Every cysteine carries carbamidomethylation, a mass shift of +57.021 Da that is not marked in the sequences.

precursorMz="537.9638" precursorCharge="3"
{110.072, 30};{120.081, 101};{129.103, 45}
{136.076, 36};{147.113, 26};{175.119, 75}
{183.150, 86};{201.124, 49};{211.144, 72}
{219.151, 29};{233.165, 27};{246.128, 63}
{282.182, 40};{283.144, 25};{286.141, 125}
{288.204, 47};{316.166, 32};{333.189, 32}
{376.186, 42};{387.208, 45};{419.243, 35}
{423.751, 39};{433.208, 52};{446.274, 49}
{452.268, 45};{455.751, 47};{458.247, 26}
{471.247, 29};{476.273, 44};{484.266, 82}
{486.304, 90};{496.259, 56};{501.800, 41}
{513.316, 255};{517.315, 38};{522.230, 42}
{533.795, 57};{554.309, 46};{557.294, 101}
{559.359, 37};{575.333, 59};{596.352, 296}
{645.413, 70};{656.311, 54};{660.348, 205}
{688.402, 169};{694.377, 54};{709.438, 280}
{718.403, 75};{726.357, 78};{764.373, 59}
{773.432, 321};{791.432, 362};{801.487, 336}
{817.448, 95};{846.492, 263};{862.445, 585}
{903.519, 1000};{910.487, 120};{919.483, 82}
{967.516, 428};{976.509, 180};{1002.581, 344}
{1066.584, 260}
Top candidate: IGDLFVGHLM[Oxidation]PQLR (very high, 99%)
Mass error: +5.8 ppm | Share of listed intensity explained: 56% | Cleavages seen: 9 of 13 | Neutral mass: 1610.870 Da | Order not fixed by the main ion series: I1-D3, L4-F5, P11-Q12
Fragment ions:
{110.072, 30} H immonium;{120.081, 101} F immonium;{129.103, 45} unassigned
{136.076, 36} unassigned;{147.113, 26} unassigned;{175.119, 75} y1
{183.150, 86} unassigned;{201.124, 49} unassigned;{211.144, 72} unassigned
{219.151, 29} unassigned;{233.165, 27} unassigned;{246.128, 63} unassigned
{282.182, 40} unassigned;{283.144, 25} unassigned;{286.141, 125} b3
{288.204, 47} y2;{316.166, 32} unassigned;{333.189, 32} unassigned
{376.186, 42} internal DLF;{387.208, 45} unassigned;{419.243, 35} unassigned
{423.751, 39} y7-CH4SO++;{433.208, 52} internal GDLF;{446.274, 49} unassigned
{452.268, 45} unassigned;{455.751, 47} y7++;{458.247, 26} unassigned
{471.247, 29} unassigned;{476.273, 44} unassigned;{484.266, 82} y8++
{486.304, 90} unassigned;{496.259, 56} unassigned;{501.800, 41} y9-CH4SO++
{513.316, 255} y4;{517.315, 38} unassigned;{522.230, 42} unassigned
{533.795, 57} y9++;{554.309, 46} unassigned;{557.294, 101} unassigned
{559.359, 37} unassigned;{575.333, 59} unassigned;{596.352, 296} y5-CH4SO
{645.413, 70} unassigned;{656.311, 54} unassigned;{660.348, 205} y5
{688.402, 169} unassigned;{694.377, 54} unassigned;{709.438, 280} y6-CH4SO
{718.403, 75} unassigned;{726.357, 78} unassigned;{764.373, 59} unassigned
{773.432, 321} y6;{791.432, 362} unassigned;{801.487, 336} unassigned
{817.448, 95} unassigned;{846.492, 263} y7-CH4SO;{862.445, 585} unassigned
{903.519, 1000} y8-CH4SO;{910.487, 120} y7;{919.483, 82} unassigned
{967.516, 428} y8;{976.509, 180} unassigned;{1002.581, 344} y9-CH4SO
{1066.584, 260} y9

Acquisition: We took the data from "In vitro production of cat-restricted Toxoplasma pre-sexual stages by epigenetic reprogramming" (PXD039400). The study covers Homo sapiens and Toxoplasma gondii RH. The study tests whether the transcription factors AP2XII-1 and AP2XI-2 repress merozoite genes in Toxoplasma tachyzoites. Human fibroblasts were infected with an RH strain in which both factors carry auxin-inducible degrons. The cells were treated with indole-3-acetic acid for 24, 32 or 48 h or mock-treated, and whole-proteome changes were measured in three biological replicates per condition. The sample: strain: RH AP2XII-1 mAID / AP2XI-2 mAID; material: infected human foreskin fibroblast cells; genotype: AP2XII-1 and AP2XI-2 conditional double knockdown (auxin-inducible degron); treatment: indole-3-acetic acid (AP2 depletion); time: 48 h; medium: DMEM with 10% fetal bovine serum. The sample was digested using trypsin. Measurements were performed with Q Exactive HF as the instrument.